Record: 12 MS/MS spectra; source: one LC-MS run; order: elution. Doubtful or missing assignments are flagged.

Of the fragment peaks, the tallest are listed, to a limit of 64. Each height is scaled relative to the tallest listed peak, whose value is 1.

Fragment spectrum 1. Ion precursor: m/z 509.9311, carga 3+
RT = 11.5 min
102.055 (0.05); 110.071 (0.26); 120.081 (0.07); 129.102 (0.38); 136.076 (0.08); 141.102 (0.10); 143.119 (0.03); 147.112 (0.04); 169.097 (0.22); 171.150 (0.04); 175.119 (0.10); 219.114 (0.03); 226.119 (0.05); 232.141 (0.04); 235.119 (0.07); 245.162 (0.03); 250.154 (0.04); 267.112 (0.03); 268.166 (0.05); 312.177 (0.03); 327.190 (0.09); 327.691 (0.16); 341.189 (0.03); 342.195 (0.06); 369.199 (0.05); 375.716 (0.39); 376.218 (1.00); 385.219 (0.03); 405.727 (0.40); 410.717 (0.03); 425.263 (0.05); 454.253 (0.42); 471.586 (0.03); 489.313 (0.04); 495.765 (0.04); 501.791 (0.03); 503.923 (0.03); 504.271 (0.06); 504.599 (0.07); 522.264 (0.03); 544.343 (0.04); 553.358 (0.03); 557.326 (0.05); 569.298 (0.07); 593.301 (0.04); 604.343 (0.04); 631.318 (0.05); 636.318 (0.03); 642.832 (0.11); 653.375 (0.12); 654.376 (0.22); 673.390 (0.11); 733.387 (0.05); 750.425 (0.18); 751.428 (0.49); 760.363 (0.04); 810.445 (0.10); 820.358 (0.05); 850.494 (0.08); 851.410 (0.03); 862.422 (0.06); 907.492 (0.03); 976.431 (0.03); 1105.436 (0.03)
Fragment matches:
175.119 y1
489.313 y4
245.162 y4++
604.343 y5
733.387 y6
862.422 y7
495.765 y8++
569.298 y9++
642.832 y10++
471.586 y11+++
226.119 b2-H2O
503.923 precursor-H2O+++
102.055 imm E
120.081 imm F
Best hit: DKFFKEEDSKVR, highly likely, 90%
Precursor mass error: -0.9 ppm; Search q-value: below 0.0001; Measured neutral mass: 1526.771 Da

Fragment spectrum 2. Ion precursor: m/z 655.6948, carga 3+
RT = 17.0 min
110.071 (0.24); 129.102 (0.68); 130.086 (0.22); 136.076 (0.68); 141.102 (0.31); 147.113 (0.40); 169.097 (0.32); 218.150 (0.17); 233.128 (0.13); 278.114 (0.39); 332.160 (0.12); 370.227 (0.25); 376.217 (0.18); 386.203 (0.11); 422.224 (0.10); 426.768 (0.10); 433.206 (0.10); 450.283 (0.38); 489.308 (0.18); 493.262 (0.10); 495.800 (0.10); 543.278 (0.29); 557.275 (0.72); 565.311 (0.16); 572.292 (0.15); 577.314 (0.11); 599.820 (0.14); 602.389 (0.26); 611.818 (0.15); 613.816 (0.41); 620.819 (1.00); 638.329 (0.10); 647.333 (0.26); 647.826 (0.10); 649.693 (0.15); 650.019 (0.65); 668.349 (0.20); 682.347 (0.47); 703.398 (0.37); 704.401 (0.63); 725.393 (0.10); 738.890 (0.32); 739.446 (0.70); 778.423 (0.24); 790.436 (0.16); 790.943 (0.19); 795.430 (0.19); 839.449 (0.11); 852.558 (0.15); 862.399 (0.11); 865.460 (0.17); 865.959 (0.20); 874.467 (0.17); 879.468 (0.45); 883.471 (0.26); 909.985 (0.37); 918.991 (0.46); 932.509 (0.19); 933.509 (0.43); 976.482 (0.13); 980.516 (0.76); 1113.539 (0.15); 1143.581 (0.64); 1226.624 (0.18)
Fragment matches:
147.113 y1
218.150 y2
376.217 y4
489.308 y5
602.389 y6
739.446 y7
370.227 y7++
426.768 y8++
790.436 y14++
883.471 y16++
918.991 y17++
386.203 b4
976.482 b9
1113.539 b10
557.275 b10++
1226.624 b11
613.816 b11++
682.347 b12++
738.890 b13++
795.430 b14++
874.467 b16++
909.985 b17++
129.102 y1-H2O
130.086 y1-NH3
865.460 b16-H2O++
865.959 b16-NH3++
649.693 precursor-H2O+++
650.019 precursor-NH3+++
110.071 imm H
136.076 imm Y
790.943 y14++ M+1
Best hit: KAADGRDVYHIHIISAAK, almost certain, 99%
Precursor mass error: +1.7 ppm; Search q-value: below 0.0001; Measured neutral mass: 1964.063 Da
Probably co-isolated: APYTTNVDFRK [z=2] - b2 169.097, b3 332.160, b4 433.206, y3 450.283, y4 565.311, y6 778.423, b8 862.399, y7 879.468, y8 980.516, y9 1143.581

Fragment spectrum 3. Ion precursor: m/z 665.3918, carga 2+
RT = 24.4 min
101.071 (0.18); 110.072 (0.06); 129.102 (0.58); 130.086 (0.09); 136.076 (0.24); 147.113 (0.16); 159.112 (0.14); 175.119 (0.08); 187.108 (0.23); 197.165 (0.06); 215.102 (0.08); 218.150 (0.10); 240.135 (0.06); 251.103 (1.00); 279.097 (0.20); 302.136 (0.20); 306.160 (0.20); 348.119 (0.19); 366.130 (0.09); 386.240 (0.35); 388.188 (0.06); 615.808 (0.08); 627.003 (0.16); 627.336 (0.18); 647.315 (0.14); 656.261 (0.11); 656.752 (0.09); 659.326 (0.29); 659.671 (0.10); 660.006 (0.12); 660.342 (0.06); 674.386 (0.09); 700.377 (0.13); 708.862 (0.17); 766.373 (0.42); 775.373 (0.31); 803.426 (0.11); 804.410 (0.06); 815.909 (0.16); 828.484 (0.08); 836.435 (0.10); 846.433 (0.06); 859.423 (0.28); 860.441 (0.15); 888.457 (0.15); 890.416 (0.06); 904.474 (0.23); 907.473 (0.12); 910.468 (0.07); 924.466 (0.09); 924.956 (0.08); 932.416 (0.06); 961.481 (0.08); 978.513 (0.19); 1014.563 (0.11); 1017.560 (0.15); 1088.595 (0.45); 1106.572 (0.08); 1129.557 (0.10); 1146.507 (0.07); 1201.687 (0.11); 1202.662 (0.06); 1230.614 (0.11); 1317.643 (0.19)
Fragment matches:
175.119 y1
674.386 y6
803.426 y7
904.474 y8
1017.560 y9
1088.595 y10
1201.687 y11
Best hit: KIALTEAEVSLR, highly likely, 90%
Precursor mass error: +2.0 ppm; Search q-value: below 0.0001; Measured neutral mass: 1328.769 Da
Probably co-isolated: DYSVDVSTDGEKWQPAAK [z=3] - y1 147.113, y2 218.150, b2 279.097, b3 366.130, y4 386.240, y6 700.377, y10 1129.557, y11 1230.614, y12 1317.643

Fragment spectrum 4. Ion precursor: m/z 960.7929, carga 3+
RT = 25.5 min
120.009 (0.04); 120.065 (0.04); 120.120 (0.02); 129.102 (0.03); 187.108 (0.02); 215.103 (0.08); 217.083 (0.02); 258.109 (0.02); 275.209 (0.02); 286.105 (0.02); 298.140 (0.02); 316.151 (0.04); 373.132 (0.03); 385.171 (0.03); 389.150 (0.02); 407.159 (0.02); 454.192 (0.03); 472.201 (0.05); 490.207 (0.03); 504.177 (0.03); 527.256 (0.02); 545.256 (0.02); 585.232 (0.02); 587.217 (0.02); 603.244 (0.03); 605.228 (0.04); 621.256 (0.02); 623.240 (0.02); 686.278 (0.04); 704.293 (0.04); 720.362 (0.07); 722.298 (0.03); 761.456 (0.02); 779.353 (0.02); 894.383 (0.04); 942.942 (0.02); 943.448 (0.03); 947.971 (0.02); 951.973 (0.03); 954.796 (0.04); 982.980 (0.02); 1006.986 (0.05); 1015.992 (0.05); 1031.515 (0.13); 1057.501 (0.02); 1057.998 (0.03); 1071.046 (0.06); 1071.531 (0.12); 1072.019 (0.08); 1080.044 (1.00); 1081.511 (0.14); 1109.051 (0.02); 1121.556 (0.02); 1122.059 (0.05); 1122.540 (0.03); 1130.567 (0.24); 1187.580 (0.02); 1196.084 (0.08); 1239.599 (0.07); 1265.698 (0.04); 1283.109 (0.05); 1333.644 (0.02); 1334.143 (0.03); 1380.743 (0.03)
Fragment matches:
275.209 y2
761.456 y6
1265.698 y10
1380.743 y11
982.980 y16++
1031.515 y17++
1080.044 y18++
1130.567 y19++
1196.084 y20++
1239.599 y21++
1283.109 y22++
1333.644 y23++
215.103 b2
316.151 b3
490.207 b5
621.256 b6
722.298 b7
129.102 y1-H2O
1071.046 y18-H2O++
1071.531 y18-NH3++
1121.556 y19-H2O++
1122.059 y19-NH3++
1187.580 y20-NH3++
298.140 b3-H2O
385.171 b4-H2O
472.201 b5-H2O
603.244 b6-H2O
704.293 b7-H2O
187.108 a2
954.796 precursor-H2O+++
217.083 DT internal
407.159 TSSM internal
1334.143 y23++ M+1
Best hit: VDTSSMTPPANFHDDYANRPEFLKK, almost certain, 99%
Precursor mass error: +0.7 ppm; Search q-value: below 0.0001; Measured neutral mass: 2879.357 Da

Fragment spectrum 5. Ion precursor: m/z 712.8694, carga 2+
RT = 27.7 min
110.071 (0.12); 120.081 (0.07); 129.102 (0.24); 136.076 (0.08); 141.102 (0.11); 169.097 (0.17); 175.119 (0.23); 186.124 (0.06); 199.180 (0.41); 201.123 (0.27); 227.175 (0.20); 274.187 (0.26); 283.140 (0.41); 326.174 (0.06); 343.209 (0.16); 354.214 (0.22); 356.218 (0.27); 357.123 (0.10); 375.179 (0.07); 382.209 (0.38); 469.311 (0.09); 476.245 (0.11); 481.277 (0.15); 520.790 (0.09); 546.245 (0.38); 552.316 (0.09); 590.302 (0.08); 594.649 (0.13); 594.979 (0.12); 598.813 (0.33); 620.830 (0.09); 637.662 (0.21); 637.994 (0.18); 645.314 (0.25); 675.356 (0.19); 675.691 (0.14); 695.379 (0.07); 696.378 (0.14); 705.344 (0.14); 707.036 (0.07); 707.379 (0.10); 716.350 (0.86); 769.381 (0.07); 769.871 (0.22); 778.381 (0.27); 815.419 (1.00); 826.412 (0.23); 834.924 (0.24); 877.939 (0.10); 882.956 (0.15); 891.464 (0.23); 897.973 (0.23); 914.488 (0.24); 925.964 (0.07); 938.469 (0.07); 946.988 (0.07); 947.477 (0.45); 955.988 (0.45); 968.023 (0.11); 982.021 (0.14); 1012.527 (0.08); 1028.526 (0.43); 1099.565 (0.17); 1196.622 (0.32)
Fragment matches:
175.119 y1
375.179 y3
546.245 y5
645.314 y6
716.350 y7
815.419 y8
914.488 y9
1028.526 y10
1099.565 y11
1196.622 y12
598.813 y12++
326.174 b3
590.302 y12-NH3++
201.123 a2
283.140 PAN internal
382.209 PANV internal
481.277 PANVV internal
552.316 PANVVA internal
Best hit: DIPANVVAVGNPCR, almost certain, 99%
Precursor mass error: +0.0 ppm; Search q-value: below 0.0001; Measured neutral mass: 1423.724 Da

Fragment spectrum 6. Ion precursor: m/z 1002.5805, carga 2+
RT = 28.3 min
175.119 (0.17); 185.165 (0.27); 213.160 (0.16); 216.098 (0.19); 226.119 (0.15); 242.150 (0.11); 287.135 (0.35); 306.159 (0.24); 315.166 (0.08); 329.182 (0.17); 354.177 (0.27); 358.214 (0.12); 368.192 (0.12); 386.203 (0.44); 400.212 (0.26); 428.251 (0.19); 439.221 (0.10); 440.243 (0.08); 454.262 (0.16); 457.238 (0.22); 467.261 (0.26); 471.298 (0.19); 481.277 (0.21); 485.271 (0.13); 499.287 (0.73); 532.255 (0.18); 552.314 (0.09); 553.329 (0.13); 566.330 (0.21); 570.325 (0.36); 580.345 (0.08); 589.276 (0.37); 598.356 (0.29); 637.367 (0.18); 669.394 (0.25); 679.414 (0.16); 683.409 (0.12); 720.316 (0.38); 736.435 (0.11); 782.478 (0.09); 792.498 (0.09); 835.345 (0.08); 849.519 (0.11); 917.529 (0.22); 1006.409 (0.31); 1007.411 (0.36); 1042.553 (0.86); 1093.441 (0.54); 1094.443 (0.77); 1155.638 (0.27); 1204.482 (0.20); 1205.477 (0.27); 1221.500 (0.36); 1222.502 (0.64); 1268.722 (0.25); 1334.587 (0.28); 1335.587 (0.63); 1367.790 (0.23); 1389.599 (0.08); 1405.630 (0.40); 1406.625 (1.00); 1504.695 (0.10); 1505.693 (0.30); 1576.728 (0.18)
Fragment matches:
175.119 y1
1042.553 y9
1155.638 y10
1268.722 y11
1367.790 y12
917.529 y16++
637.367 b6
736.435 b7
849.519 b8
Best hit: VAPQQIVIIPVTPKEESR, highly likely, 90%
Precursor mass error: +2.5 ppm; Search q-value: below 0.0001; Measured neutral mass: 2003.146 Da
Probably co-isolated: LVSGAAVALQSGNDMGPEMR [z=2] - b2 213.160, y2 306.159, b5 428.251, b6 499.287, y4 532.255, y5 589.276, b7 598.356, b8 669.394, y6 720.316, b9 782.478, y7 835.345, y9 1006.409, y10 1093.441, y11 1221.500, y12 1334.587, y14 1504.695

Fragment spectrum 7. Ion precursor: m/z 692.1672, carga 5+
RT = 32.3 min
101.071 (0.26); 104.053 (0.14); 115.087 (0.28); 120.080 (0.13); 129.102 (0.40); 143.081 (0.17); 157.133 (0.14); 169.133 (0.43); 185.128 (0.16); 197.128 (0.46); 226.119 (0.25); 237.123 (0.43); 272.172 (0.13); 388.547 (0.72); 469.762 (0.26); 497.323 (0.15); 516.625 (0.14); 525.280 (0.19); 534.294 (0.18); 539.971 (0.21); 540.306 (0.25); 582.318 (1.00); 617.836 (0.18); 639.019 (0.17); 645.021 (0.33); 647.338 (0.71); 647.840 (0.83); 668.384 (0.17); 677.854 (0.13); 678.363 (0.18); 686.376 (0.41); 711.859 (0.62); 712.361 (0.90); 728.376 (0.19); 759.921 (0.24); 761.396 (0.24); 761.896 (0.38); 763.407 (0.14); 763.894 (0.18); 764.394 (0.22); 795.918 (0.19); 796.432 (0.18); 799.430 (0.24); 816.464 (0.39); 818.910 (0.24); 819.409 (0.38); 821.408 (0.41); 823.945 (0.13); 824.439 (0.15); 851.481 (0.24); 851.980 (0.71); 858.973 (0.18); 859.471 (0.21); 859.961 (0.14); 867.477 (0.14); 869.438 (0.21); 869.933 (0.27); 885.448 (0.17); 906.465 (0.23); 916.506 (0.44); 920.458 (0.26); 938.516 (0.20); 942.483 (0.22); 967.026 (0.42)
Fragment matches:
885.448 y8
677.854 y12++
728.376 y13++
763.894 y14++
821.408 y15++
906.465 b8
858.973 b16++
129.102 y1-H2O
237.123 a2
101.071 imm Q
764.394 y14++ M+1
859.471 b16++ M+1
Best hit: TYAKKGQEVVDKNIAAVDATLENLHQVDTTGK, about even, 60%
Measured neutral mass: 3455.800 Da

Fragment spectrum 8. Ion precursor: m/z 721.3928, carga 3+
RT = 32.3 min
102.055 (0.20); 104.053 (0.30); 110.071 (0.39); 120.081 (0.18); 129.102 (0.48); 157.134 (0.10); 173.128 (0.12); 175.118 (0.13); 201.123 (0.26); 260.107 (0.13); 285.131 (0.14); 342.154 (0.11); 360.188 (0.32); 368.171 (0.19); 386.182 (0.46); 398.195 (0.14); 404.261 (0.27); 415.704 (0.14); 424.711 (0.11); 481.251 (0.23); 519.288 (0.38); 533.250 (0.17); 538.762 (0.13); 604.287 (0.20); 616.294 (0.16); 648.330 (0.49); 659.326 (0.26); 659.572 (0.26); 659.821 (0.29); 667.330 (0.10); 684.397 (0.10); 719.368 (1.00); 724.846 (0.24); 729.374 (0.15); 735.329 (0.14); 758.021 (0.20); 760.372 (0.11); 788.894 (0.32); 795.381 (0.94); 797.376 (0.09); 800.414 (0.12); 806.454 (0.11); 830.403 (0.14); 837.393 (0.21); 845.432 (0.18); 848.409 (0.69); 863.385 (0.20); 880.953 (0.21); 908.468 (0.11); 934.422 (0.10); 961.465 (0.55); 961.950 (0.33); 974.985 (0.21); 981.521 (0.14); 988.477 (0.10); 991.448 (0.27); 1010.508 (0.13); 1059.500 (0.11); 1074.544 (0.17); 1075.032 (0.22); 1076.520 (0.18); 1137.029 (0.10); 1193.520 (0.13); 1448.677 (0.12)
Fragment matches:
175.118 y1
795.381 y7
398.195 y7++
908.468 y8
981.521 y17++
201.123 b2
684.397 b12++
173.128 a2
104.053 imm M
Best hit: VTNDLLDKINKLPGTMYAR, about even, 60%
Measured neutral mass: 2161.157 Da
Probably co-isolated: FTHFAMGAAGMALKDSGLDLEAEDKTR [z=4] - b3 386.182, y3 404.261, y4 519.288, b4 533.250, b5 604.287, y5 648.330, y6 719.368, b6 735.329, y7 848.409, b8 863.385, b9 934.422, b10 991.448, y9 1076.520, b12 1193.520, y13 1448.677

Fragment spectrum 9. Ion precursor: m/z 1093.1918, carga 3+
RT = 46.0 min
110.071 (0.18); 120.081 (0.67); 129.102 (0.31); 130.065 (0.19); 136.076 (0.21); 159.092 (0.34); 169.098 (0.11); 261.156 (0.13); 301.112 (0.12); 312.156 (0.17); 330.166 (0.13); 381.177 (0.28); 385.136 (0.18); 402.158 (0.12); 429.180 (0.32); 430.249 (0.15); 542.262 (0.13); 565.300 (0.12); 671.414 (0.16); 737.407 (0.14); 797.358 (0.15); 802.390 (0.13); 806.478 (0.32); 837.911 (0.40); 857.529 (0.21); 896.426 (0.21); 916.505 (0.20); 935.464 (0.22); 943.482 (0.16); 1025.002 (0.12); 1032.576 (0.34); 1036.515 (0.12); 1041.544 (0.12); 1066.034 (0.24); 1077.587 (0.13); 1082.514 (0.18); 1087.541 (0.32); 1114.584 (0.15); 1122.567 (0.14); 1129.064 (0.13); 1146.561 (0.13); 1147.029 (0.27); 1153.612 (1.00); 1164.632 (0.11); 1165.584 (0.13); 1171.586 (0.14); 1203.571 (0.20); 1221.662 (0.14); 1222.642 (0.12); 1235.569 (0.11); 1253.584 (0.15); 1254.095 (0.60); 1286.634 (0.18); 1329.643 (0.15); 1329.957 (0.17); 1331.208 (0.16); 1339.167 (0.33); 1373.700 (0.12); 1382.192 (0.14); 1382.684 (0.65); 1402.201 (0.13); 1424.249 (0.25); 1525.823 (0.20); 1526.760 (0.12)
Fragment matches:
261.156 y2
1253.584 y22++
301.112 b3
402.158 b4
129.102 y1-H2O
1329.643 y24-H2O++
385.136 b4-NH3
120.081 imm F
159.092 imm W
Best hit: QGDTISGITIEDNADDLFAEQADRIAAWNK, about even, 60%
Measured neutral mass: 3276.554 Da

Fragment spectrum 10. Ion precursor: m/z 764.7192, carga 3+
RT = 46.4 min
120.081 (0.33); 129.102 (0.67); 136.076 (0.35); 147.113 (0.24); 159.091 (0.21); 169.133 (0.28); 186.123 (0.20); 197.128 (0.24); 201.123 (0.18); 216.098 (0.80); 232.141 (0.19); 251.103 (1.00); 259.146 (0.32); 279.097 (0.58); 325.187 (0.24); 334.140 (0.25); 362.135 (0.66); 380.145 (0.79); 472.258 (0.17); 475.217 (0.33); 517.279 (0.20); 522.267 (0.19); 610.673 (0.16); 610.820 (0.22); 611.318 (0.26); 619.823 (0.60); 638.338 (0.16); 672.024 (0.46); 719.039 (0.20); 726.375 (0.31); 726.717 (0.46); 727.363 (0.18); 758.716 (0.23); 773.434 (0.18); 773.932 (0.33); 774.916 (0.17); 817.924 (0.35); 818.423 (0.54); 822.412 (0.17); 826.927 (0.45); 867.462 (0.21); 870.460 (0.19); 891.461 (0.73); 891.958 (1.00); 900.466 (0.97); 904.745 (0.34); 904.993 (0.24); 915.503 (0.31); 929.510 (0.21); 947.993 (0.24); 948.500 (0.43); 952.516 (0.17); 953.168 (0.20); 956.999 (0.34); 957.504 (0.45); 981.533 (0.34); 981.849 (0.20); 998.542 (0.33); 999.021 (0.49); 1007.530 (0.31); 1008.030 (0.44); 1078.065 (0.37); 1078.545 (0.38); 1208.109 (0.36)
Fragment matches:
232.141 y2
517.279 y4
259.146 y4++
619.823 y10++
826.927 y14++
900.466 y15++
956.999 y16++
638.338 y16+++
1007.530 y17++
672.024 y17+++
726.375 y18+++
279.097 b2
380.145 b3
610.820 y10-H2O++
817.924 y14-H2O++
818.423 y14-NH3++
891.461 y15-H2O++
891.958 y15-NH3++
947.993 y16-H2O++
948.500 y16-NH3++
999.021 y17-NH3++
362.135 b3-H2O
475.217 b4-H2O
251.103 a2
758.716 precursor-H2O+++
201.123 SL internal
120.081 imm F
136.076 imm Y
611.318 y10-H2O++ M+1
957.504 y16++ M+1
1008.030 y17++ M+1
Best hit: DYTIFSLVDGRVFFDREGR, highly likely, 90%
Precursor mass error: +1.0 ppm; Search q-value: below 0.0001; Measured neutral mass: 2291.136 Da

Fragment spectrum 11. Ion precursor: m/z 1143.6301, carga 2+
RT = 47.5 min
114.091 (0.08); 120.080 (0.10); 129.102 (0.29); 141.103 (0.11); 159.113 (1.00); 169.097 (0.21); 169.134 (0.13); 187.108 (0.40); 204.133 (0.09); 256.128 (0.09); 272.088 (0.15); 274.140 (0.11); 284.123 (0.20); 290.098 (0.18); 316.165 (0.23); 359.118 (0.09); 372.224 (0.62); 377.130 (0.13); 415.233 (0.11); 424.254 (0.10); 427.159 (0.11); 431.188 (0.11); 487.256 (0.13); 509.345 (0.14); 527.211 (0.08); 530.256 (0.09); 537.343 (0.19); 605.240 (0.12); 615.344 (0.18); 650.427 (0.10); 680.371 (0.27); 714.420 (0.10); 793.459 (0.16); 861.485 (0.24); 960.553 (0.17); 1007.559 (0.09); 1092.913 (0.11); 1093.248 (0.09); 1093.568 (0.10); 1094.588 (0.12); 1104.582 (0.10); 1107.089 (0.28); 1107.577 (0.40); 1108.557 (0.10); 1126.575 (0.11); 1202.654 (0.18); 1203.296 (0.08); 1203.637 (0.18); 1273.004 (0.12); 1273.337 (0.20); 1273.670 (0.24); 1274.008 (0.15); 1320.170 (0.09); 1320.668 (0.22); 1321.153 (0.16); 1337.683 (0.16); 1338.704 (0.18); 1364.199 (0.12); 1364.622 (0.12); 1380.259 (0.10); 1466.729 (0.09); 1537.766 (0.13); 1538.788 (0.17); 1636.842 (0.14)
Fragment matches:
680.371 y6
793.459 y7
1007.559 y9
1094.588 y10
1337.683 y12
1466.729 y13
1537.766 y14
1636.842 y15
424.254 b5
537.343 b6
650.427 b7
129.102 y1-H2O
1320.668 y12-NH3
509.345 a6
Best hit: GLGPVLIVAEGWSVDLPAEVHK, highly likely, 90%
Precursor mass error: +1.6 ppm; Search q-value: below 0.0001; Measured neutral mass: 2285.246 Da

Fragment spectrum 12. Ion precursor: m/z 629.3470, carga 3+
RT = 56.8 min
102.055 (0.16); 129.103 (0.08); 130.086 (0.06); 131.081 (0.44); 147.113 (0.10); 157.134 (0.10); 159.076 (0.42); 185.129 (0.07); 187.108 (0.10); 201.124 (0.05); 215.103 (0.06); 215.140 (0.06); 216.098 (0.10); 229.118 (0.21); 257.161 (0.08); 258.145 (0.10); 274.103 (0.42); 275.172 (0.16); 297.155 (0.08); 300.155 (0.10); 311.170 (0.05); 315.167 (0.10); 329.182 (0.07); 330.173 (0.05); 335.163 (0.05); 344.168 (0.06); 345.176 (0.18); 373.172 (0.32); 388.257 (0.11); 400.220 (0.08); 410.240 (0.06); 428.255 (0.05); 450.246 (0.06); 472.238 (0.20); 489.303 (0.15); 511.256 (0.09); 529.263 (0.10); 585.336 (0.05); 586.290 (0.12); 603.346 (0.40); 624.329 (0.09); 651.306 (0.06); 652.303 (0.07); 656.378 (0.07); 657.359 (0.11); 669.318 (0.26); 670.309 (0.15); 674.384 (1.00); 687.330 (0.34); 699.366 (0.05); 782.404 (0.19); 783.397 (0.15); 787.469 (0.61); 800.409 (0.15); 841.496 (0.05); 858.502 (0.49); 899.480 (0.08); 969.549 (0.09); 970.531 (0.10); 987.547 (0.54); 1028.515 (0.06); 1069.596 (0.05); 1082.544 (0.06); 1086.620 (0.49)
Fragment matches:
147.113 y1
275.172 y2
388.257 y3
489.303 y4
603.346 y5
674.384 y6
787.469 y7
858.502 y8
987.547 y9
1086.620 y10
159.076 b2
274.103 b3
373.172 b4
472.238 b5
586.290 b6
687.330 b7
800.409 b8
899.480 b9
1028.515 b10
129.103 y1-H2O
130.086 y1-NH3
257.161 y2-H2O
258.145 y2-NH3
585.336 y5-H2O
656.378 y6-H2O
657.359 y6-NH3
329.182 y6-NH3++
969.549 y9-H2O
970.531 y9-NH3
1069.596 y10-NH3
669.318 b7-H2O
670.309 b7-NH3
782.404 b8-H2O
783.397 b8-NH3
1082.544 b11-NH3
131.081 a2
345.176 a4
157.134 AI-CO internal
185.129 AI internal
187.108 DV-CO internal
201.124 VE-CO internal
215.103 DV internal
215.140 TI internal
216.098 NT internal
229.118 VE internal
297.155 VNT-H2O internal
300.155 VEA internal
315.167 VNT internal
400.220 IANT internal
102.055 imm E
Best hit: SADVVNTIVEAIANTLQK, almost certain, 99%
Precursor mass error: +1.9 ppm; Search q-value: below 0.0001; Measured neutral mass: 1885.019 Da

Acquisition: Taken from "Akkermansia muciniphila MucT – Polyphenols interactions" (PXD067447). This one is from Akkermansia muciniphila ATCC BAA-835. Recorded for this sample: strain: MucT (ATCC BAA-835); material: cells; medium: basal medium; treatment: vehicle control; time: 12 h. The digest was prepared with trypsin. Precursors were fragmented using HCD; instrument: Orbitrap Exploris 480.